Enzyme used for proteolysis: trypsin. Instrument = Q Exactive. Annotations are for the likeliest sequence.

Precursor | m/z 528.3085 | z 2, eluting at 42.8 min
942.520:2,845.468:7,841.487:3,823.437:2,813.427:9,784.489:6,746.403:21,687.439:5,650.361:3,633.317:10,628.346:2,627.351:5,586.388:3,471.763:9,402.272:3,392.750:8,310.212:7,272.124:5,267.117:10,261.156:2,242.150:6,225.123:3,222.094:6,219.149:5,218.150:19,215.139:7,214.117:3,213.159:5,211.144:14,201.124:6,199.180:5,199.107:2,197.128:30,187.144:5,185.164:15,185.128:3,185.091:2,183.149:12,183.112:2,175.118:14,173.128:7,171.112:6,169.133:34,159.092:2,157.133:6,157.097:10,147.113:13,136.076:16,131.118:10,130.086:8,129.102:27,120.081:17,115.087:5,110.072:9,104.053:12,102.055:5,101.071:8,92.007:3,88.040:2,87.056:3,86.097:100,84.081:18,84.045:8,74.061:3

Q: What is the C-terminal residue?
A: Arginine, R.

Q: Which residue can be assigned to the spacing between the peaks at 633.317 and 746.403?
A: A residue mass of 113.084, that of leucine or isoleucine (L/I), matches the observed gap of 113.086.

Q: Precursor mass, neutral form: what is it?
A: Neutral mass: 1054.602 Da; formula: (m/z − 1.00728) × 2.

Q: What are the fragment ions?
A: {"Imm-E-H2O": 84.045, "Imm-L/I": 86.097, "Imm-E": 102.055, "y1": 175.118, "a2": 183.149, "b2": 211.144, "b3": 310.212, "y8 2+": 471.763, "y5": 633.317, "y6": 746.403, "y7": 845.468, "y8": 942.520}

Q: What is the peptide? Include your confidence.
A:
- LPVLESELR (0.99)

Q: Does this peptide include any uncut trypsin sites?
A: There are none.